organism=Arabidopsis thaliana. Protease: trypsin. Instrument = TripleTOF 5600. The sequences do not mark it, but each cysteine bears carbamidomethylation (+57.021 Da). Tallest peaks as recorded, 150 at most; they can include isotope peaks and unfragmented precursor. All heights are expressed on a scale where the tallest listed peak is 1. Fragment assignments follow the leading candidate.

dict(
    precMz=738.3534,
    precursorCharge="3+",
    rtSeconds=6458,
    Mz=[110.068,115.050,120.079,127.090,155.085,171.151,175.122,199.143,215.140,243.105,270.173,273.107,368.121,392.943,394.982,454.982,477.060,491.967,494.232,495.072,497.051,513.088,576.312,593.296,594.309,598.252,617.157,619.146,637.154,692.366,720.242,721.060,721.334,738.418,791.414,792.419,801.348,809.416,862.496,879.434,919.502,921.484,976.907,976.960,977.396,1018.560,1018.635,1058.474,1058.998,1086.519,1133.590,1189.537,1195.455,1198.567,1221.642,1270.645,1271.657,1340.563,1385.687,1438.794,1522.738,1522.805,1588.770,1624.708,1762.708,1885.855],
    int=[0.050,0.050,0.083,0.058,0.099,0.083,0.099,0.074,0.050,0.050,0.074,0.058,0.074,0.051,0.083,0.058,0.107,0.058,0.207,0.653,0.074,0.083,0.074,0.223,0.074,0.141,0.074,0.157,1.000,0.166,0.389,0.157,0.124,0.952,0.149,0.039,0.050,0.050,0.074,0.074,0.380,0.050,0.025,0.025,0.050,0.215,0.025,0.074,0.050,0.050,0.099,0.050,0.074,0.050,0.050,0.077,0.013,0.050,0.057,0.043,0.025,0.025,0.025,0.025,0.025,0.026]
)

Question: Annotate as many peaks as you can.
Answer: y1 (175.122), y4 (494.232), y5 (593.296), y6 (692.366), y9 (919.502), y10 (1018.560), y11 (1133.590), y12 (1270.645), y13 (1385.687), y14 (1522.738), y19 2+ (1058.474), b10 (1195.455), b10 2+ (598.252), int(DHD) (368.121), imm(H) (110.068), imm(F) (120.079), y12 M+1 (1271.657)

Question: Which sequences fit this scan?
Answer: PGFLM[Oxidation]EHDHDVGAVVVGFDR
Est. probability: 0.85
Other contenders: P[Oxidation]GFLMEHDHDVGAVVVGFDR 0.10
Positional isomers that this scan does not fully resolve.